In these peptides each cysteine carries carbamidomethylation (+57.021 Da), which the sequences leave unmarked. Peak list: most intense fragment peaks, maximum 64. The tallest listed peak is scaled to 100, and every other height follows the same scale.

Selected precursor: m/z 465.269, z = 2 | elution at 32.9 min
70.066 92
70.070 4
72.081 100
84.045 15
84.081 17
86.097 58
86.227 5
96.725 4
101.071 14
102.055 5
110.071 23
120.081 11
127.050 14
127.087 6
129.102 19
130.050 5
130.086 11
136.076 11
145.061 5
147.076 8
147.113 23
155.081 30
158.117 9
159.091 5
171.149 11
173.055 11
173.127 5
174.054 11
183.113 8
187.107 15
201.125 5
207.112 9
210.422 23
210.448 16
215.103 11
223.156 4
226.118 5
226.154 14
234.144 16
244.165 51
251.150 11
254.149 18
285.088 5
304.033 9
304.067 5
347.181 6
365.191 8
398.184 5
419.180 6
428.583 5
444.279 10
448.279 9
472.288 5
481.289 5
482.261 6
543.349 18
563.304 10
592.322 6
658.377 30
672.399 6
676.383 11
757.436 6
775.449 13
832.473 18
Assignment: PGVIDTLSK
ID confidence: high
Mods: none
Explained intensity: 56%
Backbone bonds with an ion: 7 of 8
Organism: Toxoplasma gondii
Observed mass: 928.523 Da
Residues the ladder does not order: T6-L7
Annotation:
70.066 92 immonium P
70.070 4 ?
72.081 100 immonium V
84.045 15 ?
84.081 17 immonium K-NH3
86.097 58 immonium L/I
86.227 5 ?
96.725 4 ?
101.071 14 ?
102.055 5 ?
110.071 23 ?
120.081 11 ?
127.050 14 ?
127.087 6 a2
129.102 19 y1-H2O
130.050 5 ?
130.086 11 y1-NH3
136.076 11 ?
145.061 5 ?
147.076 8 ?
147.113 23 y1
155.081 30 b2
158.117 9 ?
159.091 5 ?
171.149 11 ?
173.055 11 ?
173.127 5 internal LS-CO
174.054 11 ?
183.113 8 internal LS-H2O
187.107 15 ?
201.125 5 internal LS
207.112 9 ?
210.422 23 ?
210.448 16 ?
215.103 11 ?
223.156 4 ?
226.118 5 ?
226.154 14 a3
234.144 16 y2
244.165 51 ?
251.150 11 ?
254.149 18 b3
285.088 5 ?
304.033 9 ?
304.067 5 ?
347.181 6 ?
365.191 8 ?
398.184 5 ?
419.180 6 ?
428.583 5 ?
444.279 10 ?
448.279 9 y4
472.288 5 ?
481.289 5 ?
482.261 6 b5
543.349 18 ?
563.304 10 y5
592.322 6 ?
658.377 30 y6-H2O
672.399 6 ?
676.383 11 y6
757.436 6 y7-H2O
775.449 13 y7
832.473 18 y8

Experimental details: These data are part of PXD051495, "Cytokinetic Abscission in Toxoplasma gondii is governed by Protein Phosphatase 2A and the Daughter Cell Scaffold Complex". This one is from Toxoplasma gondii. Parasite lysates immunoprecipitated with anti-Ty or anti-myc on protein A beads; iST kit (IP) or urea/trypsin in-solution digestion (input); nanoLC C18 90 min gradient, Q Exactive HF, data-dependent HCD. The protease used was trypsin. Instrument: Q Exactive HF.